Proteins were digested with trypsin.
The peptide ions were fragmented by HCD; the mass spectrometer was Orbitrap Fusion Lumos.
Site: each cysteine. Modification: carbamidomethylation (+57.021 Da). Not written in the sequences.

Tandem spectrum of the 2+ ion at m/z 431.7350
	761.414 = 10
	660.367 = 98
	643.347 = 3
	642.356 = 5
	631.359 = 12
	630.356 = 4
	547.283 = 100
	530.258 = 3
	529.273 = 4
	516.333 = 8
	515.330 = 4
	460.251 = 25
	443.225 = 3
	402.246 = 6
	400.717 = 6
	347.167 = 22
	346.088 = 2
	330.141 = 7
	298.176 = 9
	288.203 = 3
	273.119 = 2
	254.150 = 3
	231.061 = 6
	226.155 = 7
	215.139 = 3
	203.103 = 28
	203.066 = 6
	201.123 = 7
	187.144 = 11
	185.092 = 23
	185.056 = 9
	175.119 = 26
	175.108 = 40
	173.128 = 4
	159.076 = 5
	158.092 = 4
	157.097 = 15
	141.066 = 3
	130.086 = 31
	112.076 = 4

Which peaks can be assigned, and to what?
y1-NH3 158.09, internal-LS-CO 173.13, a2 175.11, y1 175.12, b2-H2O 185.09, internal-TL-CO 187.14, internal-LS 201.12, b2 203.10, internal-TL 215.14, y2-NH3 273.12, b3-H2O 298.18, y3-NH3 330.14, y3 347.17, y4-NH3 443.23, y4 460.25, y5-H2O 529.27, y5-NH3 530.26, y5 547.28, y6-H2O 642.36, y6-NH3 643.35, y6 660.37, y7 761.41

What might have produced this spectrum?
{"TTLSLGDR": "99%"}

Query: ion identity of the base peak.
The ion observed at m/z 547.283 is y5. It represents the last 5 residues (SLGDR), charge 1+.

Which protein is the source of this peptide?
Collagen alpha-2(VI) chain (COL6A2, P12110), residues 986 to 993.

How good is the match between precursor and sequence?
Calculated m/z 431.7351 implies an error of -0.2 ppm.

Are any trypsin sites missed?
No, none.